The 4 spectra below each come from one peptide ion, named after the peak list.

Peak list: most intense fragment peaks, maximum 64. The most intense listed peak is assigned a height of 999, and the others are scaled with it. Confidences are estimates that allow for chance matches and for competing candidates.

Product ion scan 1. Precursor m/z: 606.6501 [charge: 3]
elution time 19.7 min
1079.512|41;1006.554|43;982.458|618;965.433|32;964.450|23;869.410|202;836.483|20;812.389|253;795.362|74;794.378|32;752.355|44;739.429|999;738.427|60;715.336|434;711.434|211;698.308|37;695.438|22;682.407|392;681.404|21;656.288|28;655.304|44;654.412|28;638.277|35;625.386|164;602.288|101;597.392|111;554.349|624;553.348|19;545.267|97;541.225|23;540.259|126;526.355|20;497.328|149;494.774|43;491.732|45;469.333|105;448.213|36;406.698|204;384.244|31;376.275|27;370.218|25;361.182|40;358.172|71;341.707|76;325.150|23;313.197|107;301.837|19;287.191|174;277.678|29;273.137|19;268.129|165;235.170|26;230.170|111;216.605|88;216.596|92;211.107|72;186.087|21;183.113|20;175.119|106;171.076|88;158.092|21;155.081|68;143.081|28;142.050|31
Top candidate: (+229.16)-GPLGAGGPP(+15.99)GPP(+15.99)GPSGER
Confidence in the match: fairly confident
Modified residues: a TMT 6/10/11-plex tag on the N-terminus, oxidation on P9 and oxidation on P12
Explained intensity: 88%
Protein match: Type I collagen (A0A3G1ZIU1)
Order taken from the database: G16-E17
Peak identities: 143.081 internal P(+15.99)G-CO, 155.081 internal GP, 158.092 y1-NH3, 171.076 internal P(+15.99)G, 175.119 y1, 183.113 internal PP(+15.99)-CO, 186.087 internal GAG, 211.107 internal PP(+15.99), 230.170 intact tag, 268.129 internal GPP(+15.99), 273.137 y5++, 287.191 b1, 325.150 internal GGPP(+15.99), 358.172 y7++, 361.182 y3, 384.244 b2, 406.698 y8++, 448.213 y4, 469.333 a3, 491.732 y10++, 497.328 b3, 526.355 a4, 540.259 y11++, 541.225 internal P(+15.99)GPSGE, 545.267 y5, 554.349 b4, 597.392 a5, 602.288 y6, 625.386 b5, 654.412 a6, 682.407 b6, 698.308 y7-NH3, 711.434 a7, 715.336 y7, 739.429 b7, 794.378 y8-H2O, 795.362 y8-NH3, 812.389 y8, 836.483 b8, 869.410 y9, 964.450 y10-H2O, 965.433 y10-NH3, 982.458 y10, 1006.554 b10, 1079.512 y11

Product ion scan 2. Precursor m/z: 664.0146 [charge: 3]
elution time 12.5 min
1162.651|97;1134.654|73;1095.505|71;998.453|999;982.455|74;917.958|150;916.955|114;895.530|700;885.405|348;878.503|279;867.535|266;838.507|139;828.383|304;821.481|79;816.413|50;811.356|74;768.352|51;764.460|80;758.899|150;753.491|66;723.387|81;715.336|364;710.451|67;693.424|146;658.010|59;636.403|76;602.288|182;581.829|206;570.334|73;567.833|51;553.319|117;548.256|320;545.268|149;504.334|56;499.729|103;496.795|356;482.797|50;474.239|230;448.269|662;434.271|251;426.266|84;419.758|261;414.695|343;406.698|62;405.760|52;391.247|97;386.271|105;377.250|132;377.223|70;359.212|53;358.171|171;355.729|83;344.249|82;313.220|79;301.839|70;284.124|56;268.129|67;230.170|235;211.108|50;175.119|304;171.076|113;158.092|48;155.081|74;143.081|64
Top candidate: (+229.16)-RGPLGAGGPP(+15.99)GP(+15.99)P(+15.99)GPSGER
Confidence in the match: fairly confident
Modified residues: a TMT 6/10/11-plex tag on the N-terminus, oxidation on P10, oxidation on P12 and oxidation on P13
Explained intensity: 81%
Protein match: Type I collagen (A0A3G1ZIU1)
Order taken from the database: G2-G5, P15-E18
Peak identities: 143.081 internal P(+15.99)G-CO, 155.081 internal GP, 158.092 y1-NH3, 171.076 internal P(+15.99)G, 175.119 y1, 211.108 internal PP(+15.99), 230.170 intact tag, 268.129 internal GPP(+15.99), 284.124 internal P(+15.99)GP(+15.99), 355.729 b5++, 358.171 y7++, 386.271 b1, 391.247 b6++, 414.695 y8++, 419.758 b7++, 426.266 b2-NH3, 448.269 b8++, 496.795 b9++, 499.729 y10++, 545.268 y5, 548.256 y11++, 553.319 b10++, 581.829 b11++, 602.288 y6, 636.403 b4-NH3, 658.010 precursor-H2O+++, 693.424 b5-NH3, 710.451 b5, 715.336 y7, 723.387 b14++, 764.460 b6-NH3, 811.356 y8-NH3, 821.481 b7-NH3, 828.383 y8, 838.507 b7, 867.535 a8, 878.503 b8-NH3, 885.405 y9, 895.530 b8, 998.453 y10, 1095.505 y11, 1134.654 a11, 1162.651 b11

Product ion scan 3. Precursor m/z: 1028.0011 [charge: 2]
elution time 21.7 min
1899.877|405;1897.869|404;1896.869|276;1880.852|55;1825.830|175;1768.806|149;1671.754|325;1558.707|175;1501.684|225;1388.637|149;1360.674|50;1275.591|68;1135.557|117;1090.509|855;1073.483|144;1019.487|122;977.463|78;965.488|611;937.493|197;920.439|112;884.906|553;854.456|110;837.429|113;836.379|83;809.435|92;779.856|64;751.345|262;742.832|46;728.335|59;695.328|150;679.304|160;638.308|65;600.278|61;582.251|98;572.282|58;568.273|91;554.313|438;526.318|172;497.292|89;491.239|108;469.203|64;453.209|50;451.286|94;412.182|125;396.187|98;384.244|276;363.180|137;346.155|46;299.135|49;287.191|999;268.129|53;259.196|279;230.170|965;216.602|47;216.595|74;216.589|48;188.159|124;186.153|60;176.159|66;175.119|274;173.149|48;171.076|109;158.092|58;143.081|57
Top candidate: (+229.16)-GPP(+15.99)GP(+15.99)P(+15.99)GQP(+15.99)GPQGFQGMR
Confidence in the match: fairly confident
Modified residues: a TMT 6/10/11-plex tag on the N-terminus, oxidation on P3, oxidation on P5, oxidation on P6 and oxidation on P9
Explained intensity: 80%
Protein match: Type I collagen (A0A3G1ZIU1)
Order taken from the database: P11-Q12, G16-M17
Peak identities: 143.081 internal P(+15.99)G-CO, 158.092 y1-NH3, 171.076 internal P(+15.99)G, 175.119 y1, 230.170 intact tag, 259.196 a1, 268.129 internal PP(+15.99)G, 287.191 b1, 299.135 internal P(+15.99)GQ, 346.155 y3-NH3, 363.180 y3, 384.244 b2, 396.187 internal QP(+15.99)GP, 412.182 internal P(+15.99)P(+15.99)GQ, 453.209 internal P(+15.99)GPQG, 469.203 internal P(+15.99)GQP(+15.99)G, 491.239 y4, 497.292 b3, 526.318 a4, 554.313 b4, 582.251 internal P(+15.99)GP(+15.99)P(+15.99)GQ, 600.278 internal P(+15.99)GPQGF, 638.308 y5, 695.328 y6, 742.832 y14-NH3++, 751.345 y14++, 779.856 y15++, 809.435 a7, 836.379 y16++, 837.429 b7, 884.906 y17++, 920.439 y8, 937.493 a8, 965.488 b8, 977.463 y9, 1019.487 precursor-NH3++, 1073.483 y10-NH3, 1090.509 y10, 1135.557 b10, 1275.591 y12, 1360.674 b12, 1388.637 y13, 1501.684 y14, 1558.707 y15, 1671.754 y16, 1768.806 y17

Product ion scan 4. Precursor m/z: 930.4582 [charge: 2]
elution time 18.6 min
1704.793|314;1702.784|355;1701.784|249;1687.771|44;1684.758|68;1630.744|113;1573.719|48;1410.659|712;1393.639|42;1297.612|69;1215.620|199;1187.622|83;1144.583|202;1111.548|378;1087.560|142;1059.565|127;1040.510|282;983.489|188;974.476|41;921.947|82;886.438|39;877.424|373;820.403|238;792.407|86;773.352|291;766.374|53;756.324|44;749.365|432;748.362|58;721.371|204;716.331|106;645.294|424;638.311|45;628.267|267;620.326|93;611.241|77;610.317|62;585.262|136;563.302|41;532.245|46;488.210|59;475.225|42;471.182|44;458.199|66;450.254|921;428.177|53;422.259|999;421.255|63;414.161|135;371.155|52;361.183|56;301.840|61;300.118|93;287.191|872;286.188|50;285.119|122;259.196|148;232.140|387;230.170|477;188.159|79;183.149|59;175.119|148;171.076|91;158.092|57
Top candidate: (+229.16)-GYP(+15.99)GEAGPIGAP(+15.99)GNEGR
Confidence in the match: fairly confident
Modified residues: a TMT 6/10/11-plex tag on the N-terminus, oxidation on P3 and oxidation on P12
Explained intensity: 84%
Protein match: Type I collagen (A0A3G1ZIU1)
Order taken from the database: none
Peak identities: 158.092 y1-NH3, 171.076 internal P(+15.99)G, 175.119 y1, 230.170 intact tag, 232.140 y2, 259.196 a1, 285.119 internal P(+15.99)GN, 287.191 b1, 300.118 internal P(+15.99)GE, 361.183 y3, 371.155 internal P(+15.99)GEA, 414.161 internal P(+15.99)GNE, 422.259 a2, 428.177 internal P(+15.99)GEAG, 450.254 b2, 458.199 y4-NH3, 471.182 internal P(+15.99)GNEG, 475.225 y4, 532.245 y5, 563.302 b3, 620.326 b4, 628.267 y6-NH3, 645.294 y6, 716.331 y7, 721.371 a5, 749.365 b5, 756.324 y8-NH3, 773.352 y8, 792.407 a6, 820.403 b6, 877.424 b7, 886.438 y9, 921.947 precursor-NH3++, 974.476 b8, 983.489 y10, 1040.510 y11, 1059.565 a9, 1087.560 b9, 1111.548 y12, 1144.583 b10, 1187.622 a11, 1215.620 b11, 1297.612 y14, 1393.639 y15-NH3, 1410.659 y15, 1573.719 y16

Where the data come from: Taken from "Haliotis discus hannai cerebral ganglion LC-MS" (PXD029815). Sample: Haliotis discus hannai. The sample: run type: fraction series; material: cerebral ganglion; time of day: 00:00 (group D) and 12:00 (group L) mixed in TMT set. The proteins had been digested by trypsin. Instrument: LTQ FT (fragmentation by HCD).